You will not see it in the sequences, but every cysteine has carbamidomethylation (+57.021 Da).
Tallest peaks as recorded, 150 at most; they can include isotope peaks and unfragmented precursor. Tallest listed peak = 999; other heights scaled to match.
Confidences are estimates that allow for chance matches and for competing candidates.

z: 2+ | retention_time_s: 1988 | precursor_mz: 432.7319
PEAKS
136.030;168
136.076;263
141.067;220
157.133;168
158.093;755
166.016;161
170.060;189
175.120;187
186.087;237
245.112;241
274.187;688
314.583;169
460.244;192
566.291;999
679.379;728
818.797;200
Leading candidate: NALYEVR
Probability: 99%
Chemical formula: C38H61N11O12
Theoretical neutral mass: 863.4501 Da
Precursor mass error: -1.0 ppm
Bond coverage: 4 of 6
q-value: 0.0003
Precursor neutral mass: 863.449 Da
Order not fixed by the main ion series: N1-A2, Y4-E5
Identified fragments:
| m/z | ion |
|---|---|
| 175.120 | y1 |
| 274.187 | y2 |
| 566.291 | y4 |
| 679.379 | y5 |
| 186.087 | b2 |
| 158.093 | a2 |
| 136.076 | imm. Y |

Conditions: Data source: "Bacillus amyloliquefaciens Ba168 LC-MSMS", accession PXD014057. The biological material was derived from Bacillus amyloliquefaciens. Experimental condition: strain: Ba168 (CGMCC 6462); material: culture supernatant proteins; medium: inorganic nitrogen medium (glucose, ammonium sulfate); time: 72 h; extract: ammonium sulfate precipitate, tryptic digest. The digestion used trypsin. The peptides were measured on Q Exactive.